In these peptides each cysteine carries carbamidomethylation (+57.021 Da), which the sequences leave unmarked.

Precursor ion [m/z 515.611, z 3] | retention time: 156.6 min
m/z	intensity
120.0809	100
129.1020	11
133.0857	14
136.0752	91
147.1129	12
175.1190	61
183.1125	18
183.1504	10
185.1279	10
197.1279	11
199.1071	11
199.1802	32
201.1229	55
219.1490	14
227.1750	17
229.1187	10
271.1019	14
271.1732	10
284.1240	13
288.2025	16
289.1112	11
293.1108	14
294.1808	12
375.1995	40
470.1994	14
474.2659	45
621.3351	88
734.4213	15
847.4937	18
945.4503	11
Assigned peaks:
ion	m/z
y(1)	175.1190
y(3)	375.1995
y(4)	474.2659
y(5)	621.3351
y(6)	734.4213
y(7)	847.4937
b(2)	229.1187
a(2)	201.1229
VP internal	197.1279
LI-CO internal	199.1802
LI internal	227.1750
PEG internal	284.1240
imm. F	120.0809
Proposed sequence: EVPEGWLIFVAER
Probability correct: 99%
Other contenders: n/a
PTMs: none; Formula: C73H109N17O20; Monoisotopic mass: 1543.8035 Da; Explained intensity: 63%; Bond coverage: 7 of 12; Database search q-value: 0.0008; Taxon: Mus musculus; Measured neutral mass: 1543.811 Da

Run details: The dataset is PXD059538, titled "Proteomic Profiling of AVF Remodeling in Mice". Species sampled: Mus musculus. The sample: material: inferior vena cava tissue; time: postoperative day 7. Proteolysis was carried out with trypsin. For these measurements the instrument was Q Exactive HF.